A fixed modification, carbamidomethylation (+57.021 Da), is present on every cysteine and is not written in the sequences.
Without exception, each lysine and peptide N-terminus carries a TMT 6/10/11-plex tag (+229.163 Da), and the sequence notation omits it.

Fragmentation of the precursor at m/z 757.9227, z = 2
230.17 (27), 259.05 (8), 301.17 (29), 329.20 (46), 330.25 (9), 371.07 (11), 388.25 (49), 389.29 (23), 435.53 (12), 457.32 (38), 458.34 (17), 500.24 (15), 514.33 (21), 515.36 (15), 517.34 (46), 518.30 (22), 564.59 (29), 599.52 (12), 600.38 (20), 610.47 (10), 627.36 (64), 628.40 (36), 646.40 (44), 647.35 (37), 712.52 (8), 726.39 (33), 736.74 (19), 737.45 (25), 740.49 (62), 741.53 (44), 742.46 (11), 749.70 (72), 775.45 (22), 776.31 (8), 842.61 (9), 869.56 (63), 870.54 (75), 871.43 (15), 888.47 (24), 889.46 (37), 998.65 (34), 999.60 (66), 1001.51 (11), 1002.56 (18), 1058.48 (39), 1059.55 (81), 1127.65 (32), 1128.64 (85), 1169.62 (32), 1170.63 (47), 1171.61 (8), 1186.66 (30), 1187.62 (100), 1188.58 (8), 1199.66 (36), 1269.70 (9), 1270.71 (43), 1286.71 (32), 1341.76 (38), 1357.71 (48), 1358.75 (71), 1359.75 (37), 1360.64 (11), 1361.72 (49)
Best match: VQGLLEEEAAAR
Confidence in the match: very strong
Alternative assignments: none
Modifications: only the fixed ones
Molecular formula: C62[13C]4H112N17[15N]O22
Calculated mass: 1513.8303 Da
Matched intensity: 34%
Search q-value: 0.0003
Protein match: Sterile alpha motif domain-containing protein 1 (SAMD1, Q6SPF0)
Order not shown by the fragments: A11-R12
Matched peaks: {"b4": 627.36, "b6": 869.56, "b5": 740.49, "y4": 388.25, "b1": 329.20, "y5": 517.34, "y6": 646.40, "y10": 1058.48, "b2": 457.32, "b7": 998.65, "b8": 1127.65, "y11": 1186.66, "a1": 301.17, "y8": 888.47, "y7": 775.45, "b3": 514.33, "y5-17": 500.24, "a4": 599.52, "y9": 1001.51, "b4-17": 610.47, "b10": 1269.70, "y7 isotope": 776.31, "a5": 712.52}

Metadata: Sample: Homo sapiens. The sample: fraction: 17. Protease used: trypsin. The mass spectrometer used was Orbitrap Fusion Lumos, with CID as the fragmentation method. Fragments were measured at unit resolution, so match them within 0.5 m/z.